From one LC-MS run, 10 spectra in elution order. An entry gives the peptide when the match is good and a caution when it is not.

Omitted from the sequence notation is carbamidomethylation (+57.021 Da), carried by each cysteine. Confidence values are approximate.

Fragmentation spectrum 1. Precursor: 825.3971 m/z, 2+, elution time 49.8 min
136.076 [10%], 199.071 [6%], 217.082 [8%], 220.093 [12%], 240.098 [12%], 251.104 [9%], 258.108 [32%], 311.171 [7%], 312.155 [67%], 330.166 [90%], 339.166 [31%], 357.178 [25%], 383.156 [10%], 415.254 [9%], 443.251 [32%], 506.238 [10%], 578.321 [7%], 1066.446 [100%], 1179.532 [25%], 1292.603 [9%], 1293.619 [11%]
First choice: EQVILPSSSSDSPM(ox)R isolated at M+1 [0.90]
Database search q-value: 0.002; Neutral mass: 1648.780 Da (M+1 peak)
Fragment assignments: 240.098 -> b2-H2O, 258.108 -> b2, 339.166 -> b3-H2O, 357.178 -> b3, 506.238 -> y4, 1066.446 -> y10, 1179.532 -> y11, 1292.603 -> y12

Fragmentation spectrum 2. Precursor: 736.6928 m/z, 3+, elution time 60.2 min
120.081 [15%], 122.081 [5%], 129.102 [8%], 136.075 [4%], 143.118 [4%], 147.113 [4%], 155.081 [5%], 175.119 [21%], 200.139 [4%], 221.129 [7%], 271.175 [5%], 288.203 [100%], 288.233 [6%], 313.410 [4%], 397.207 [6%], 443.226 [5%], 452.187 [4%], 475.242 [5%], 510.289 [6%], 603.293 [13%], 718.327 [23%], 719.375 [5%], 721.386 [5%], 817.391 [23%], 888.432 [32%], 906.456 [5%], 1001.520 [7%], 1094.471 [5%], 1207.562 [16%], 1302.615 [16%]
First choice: IPGLEPNNAN(deam)GEIAVDQYHR [0.85]
Precursor mass error: -1.9 ppm; Neutral mass: 2207.057 Da
Fragment assignments: 136.075 -> Imm-Y, 155.081 -> internal-PG, 175.119 -> y1, 397.207 -> internal-PGLE, 475.242 -> y3, 510.289 -> b5, 603.293 -> y4, 718.327 -> y5, 721.386 -> b7, 817.391 -> y6, 888.432 -> y7, 906.456 -> b9, 1001.520 -> y8, 1207.562 -> b12, 1302.615 -> y11

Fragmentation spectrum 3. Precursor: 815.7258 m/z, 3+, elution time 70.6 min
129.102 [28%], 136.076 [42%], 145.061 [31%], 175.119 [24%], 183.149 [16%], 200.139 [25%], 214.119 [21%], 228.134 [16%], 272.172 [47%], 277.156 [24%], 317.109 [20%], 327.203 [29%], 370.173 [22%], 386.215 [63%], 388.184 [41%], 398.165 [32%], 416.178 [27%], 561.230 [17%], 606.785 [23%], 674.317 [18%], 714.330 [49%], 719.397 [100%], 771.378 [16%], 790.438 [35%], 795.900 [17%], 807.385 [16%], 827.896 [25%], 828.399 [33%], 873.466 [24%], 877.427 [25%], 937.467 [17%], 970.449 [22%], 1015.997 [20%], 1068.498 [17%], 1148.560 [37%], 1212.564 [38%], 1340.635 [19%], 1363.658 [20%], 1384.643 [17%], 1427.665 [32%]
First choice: SGN(deam)GVYLVNLSQGSMM(ox)APHVNPR [0.90]
Precursor mass error: -0.9 ppm; Neutral mass: 2444.156 Da
Fragment assignments: 136.076 -> Imm-Y, 145.061 -> b2, 175.119 -> y1, 200.139 -> internal-NL-CO, 214.119 -> internal-VN, 228.134 -> internal-NL, 272.172 -> y2, 277.156 -> internal-YL, 317.109 -> b4, 327.203 -> internal-LVN, 386.215 -> y3, 388.184 -> a5, 398.165 -> b5-H2O, 416.178 -> b5, 561.230 -> b6-H2O, 606.785 -> y11++, 674.317 -> b7-H2O, 714.330 -> y13++, 719.397 -> y6, 790.438 -> y7, 795.900 -> y15-CH4SO++, 827.896 -> y15++, 828.399 -> y15++ isotope, 873.466 -> y8-CH4SO, 877.427 -> y16++, 937.467 -> y8, 1148.560 -> y11-CH4SO, 1212.564 -> y11, 1363.658 -> y13-CH4SO, 1427.665 -> y13

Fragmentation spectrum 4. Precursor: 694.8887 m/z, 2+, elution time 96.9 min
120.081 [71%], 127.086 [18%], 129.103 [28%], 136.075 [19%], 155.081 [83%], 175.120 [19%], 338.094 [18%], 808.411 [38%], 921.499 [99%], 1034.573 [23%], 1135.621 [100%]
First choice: GPVTILNWSFVR [0.99]
Precursor mass error: +1.2 ppm; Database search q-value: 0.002; Neutral mass: 1387.763 Da
Fragment assignments: 120.081 -> Imm-F, 127.086 -> a2, 155.081 -> b2, 175.120 -> y1, 808.411 -> y6, 921.499 -> y7, 1034.573 -> y8, 1135.621 -> y9

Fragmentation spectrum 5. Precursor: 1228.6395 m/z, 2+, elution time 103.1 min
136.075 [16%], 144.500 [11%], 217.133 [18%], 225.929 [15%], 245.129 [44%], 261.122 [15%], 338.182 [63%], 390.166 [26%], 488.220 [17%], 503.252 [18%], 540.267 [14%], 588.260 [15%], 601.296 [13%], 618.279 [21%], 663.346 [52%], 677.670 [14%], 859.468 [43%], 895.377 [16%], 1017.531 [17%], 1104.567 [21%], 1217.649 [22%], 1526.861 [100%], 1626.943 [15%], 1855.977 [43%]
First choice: ENPFIN(deam)DVPIVLSGTPVPLDYR [0.90]
Precursor mass error: +0.4 ppm; Protein: Uncharacterized protein (A0A3Q7I748); Neutral mass: 2455.264 Da
Fragment assignments: 136.075 -> Imm-Y, 217.133 -> internal-PF-CO, 245.129 -> internal-PF, 338.182 -> y2, 488.220 -> b4, 601.296 -> b5, 663.346 -> y5, 859.468 -> y7, 1017.531 -> y9, 1104.567 -> y10, 1217.649 -> y11, 1526.861 -> y14, 1855.977 -> y17

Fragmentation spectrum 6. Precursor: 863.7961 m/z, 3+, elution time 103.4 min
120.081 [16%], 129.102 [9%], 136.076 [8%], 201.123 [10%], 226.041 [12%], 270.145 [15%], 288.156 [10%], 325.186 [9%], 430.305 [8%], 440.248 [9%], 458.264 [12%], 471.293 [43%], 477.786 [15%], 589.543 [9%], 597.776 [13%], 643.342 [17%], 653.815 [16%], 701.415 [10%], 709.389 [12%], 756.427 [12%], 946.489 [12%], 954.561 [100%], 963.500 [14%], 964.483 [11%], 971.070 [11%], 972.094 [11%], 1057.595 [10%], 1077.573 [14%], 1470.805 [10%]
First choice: STVVAVFIASEENSSIPGVGVDALVK isolated at M+1 [0.30] / STVVAVFIASEEN(deam)SSIPGVGVDALVK [0.30]
Either deamidation, or the instrument picked a heavier isotope.
Neutral mass: 2588.366 Da (M+1 peak)
Fragment assignments for the first candidate: 120.081 -> Imm-F, 129.102 -> y1-H2O, 201.123 -> internal-TV, 270.145 -> b3-H2O, 288.156 -> b3, 430.305 -> y4, 440.248 -> b5-H2O, 458.264 -> b5, 477.786 -> y10++, 701.415 -> y7, 954.561 -> y10

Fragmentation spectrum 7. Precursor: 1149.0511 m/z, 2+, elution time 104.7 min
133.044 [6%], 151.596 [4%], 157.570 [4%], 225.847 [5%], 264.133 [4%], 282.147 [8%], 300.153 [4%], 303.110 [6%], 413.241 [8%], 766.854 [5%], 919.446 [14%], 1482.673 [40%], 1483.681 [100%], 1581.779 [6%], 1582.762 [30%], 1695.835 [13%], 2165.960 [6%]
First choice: AACPTTIVPFFGDQPFWGER isolated at M+1 [0.60]
Neutral mass: 2296.088 Da (M+1 peak)
Fragment assignments: 133.044 -> Imm-C(cam), 282.147 -> internal-PTT-H2O, 300.153 -> internal-PTT, 303.110 -> b3, 413.241 -> internal-PTTI, 919.446 -> y7, 1482.673 -> y12, 1483.681 -> y12 isotope, 1581.779 -> y13

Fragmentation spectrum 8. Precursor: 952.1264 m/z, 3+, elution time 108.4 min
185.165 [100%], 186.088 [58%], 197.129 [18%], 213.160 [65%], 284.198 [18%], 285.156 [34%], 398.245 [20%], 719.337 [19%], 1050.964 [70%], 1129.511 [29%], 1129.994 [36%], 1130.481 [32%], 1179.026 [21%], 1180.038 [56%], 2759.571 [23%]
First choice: IVANVVGTPELFSEWKEEMEMMAGR isolated at M+1 [0.60]
Neutral mass: 2853.357 Da (M+1 peak)
Fragment assignments: 185.165 -> a2, 186.088 -> internal-AN, 213.160 -> b2, 284.198 -> b3, 285.156 -> internal-VAN, 398.245 -> b4, 1129.511 -> y19++, 1179.026 -> y20++

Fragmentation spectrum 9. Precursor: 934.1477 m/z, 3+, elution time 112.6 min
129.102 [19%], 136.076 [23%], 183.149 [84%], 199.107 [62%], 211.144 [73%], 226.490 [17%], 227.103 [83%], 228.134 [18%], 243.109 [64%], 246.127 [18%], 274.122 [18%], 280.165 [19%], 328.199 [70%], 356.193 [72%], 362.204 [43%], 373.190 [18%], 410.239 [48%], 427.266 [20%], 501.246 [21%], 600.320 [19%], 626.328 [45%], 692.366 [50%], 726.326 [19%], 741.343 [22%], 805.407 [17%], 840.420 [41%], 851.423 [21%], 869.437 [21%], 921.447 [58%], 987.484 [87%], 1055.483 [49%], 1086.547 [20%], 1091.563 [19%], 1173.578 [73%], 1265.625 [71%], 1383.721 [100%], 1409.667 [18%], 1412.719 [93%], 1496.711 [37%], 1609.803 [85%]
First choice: CIVQVSYAIGVPEPLSVFVDTYGTGK isolated at M+1 [0.99]
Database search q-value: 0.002; Neutral mass: 2799.421 Da (M+1 peak)
Fragment assignments: 129.102 -> y1-H2O, 136.076 -> Imm-Y, 183.149 -> internal-PL-CO, 199.107 -> internal-PE-CO, 211.144 -> internal-PL, 227.103 -> internal-PE, 228.134 -> internal-VQ, 246.127 -> a2, 274.122 -> b2, 362.204 -> y4, 373.190 -> b3, 501.246 -> b4, 600.320 -> b5, 692.366 -> y13++, 741.343 -> y7, 805.407 -> y15++, 840.420 -> y8, 921.447 -> b8, 987.484 -> y9, 1086.547 -> y10, 1091.563 -> b10, 1173.578 -> y11, 1383.721 -> y13, 1609.803 -> y15

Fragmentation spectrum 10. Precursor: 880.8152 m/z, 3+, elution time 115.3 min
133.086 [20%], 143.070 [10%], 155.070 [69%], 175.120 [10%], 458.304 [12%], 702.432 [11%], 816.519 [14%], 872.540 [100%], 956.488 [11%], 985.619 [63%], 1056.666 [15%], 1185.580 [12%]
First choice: VTNTPDVLTEDVADLAIGLMLAVLR isolated at M+1 [0.90]
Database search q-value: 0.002; Protein: Hydroxyphenylpyruvate reductase (LOC101263391, A0A3Q7FVL0); Neutral mass: 2639.424 Da (M+1 peak)
Fragment assignments: 175.120 -> y1, 458.304 -> y4, 702.432 -> y6, 872.540 -> y8, 985.619 -> y9, 1056.666 -> y10, 1185.580 -> b11

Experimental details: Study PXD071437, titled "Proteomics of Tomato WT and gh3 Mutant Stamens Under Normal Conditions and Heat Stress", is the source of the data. Sampled organism(s): Solanum lycopersicum. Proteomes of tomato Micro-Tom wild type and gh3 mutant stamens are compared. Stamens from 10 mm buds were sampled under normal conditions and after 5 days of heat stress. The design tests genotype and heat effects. Sample conditions: strain: Micro-Tom; material: stamens from 10 mm floral buds. The enzyme used for digestion was trypsin. The instrument in this experiment was Q Exactive.